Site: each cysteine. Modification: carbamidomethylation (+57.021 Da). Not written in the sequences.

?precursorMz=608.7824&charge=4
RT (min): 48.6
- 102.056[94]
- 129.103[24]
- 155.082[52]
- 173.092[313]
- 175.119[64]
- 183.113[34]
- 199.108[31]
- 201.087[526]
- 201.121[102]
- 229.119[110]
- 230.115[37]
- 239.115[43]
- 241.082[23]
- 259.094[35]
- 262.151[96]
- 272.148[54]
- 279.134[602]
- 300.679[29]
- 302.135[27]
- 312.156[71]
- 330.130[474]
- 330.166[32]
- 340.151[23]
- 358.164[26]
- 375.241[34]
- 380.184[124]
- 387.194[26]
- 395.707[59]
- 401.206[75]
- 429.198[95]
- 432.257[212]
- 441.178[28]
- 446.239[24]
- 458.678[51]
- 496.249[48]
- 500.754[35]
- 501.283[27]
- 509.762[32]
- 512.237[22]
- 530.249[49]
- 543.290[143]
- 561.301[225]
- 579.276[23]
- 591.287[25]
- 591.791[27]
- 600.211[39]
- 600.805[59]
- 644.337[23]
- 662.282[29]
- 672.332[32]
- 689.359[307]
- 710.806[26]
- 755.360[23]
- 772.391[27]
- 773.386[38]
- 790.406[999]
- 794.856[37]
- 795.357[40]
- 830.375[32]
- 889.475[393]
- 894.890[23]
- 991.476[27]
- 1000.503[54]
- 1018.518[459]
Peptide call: THSDPDGEAQREPPAAETPAAER - 90%
PTMs: none
Monoisotopic mass: 2431.1000 Da
Mass error: +0.2 ppm
Intensity explained: 11%
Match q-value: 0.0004
Stretches of unproven order: T1-H2, S3-D4, P5-E12, P14-A15, A20-E22
Assigned peaks: imm(E) (102.056); y1+ (175.119); b2+ (239.115); y5++ (272.148); y7++ (387.194); b4+ (441.178); y4+ (446.239); y5+ (543.290); y6+ (644.337); b12++ (662.282); b13++ (710.806); y7-H2O+ (755.360); y7+ (773.386); b15++ (794.856); b15++ isotope (795.357); b16++ (830.375); b17++ (894.890)

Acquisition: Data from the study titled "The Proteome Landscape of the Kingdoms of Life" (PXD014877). The sample: organism: Gallus gallus; fraction: high-pH fraction 7. Protein cleavage by trypsin. Precursors were fragmented using HCD; instrument: Q Exactive.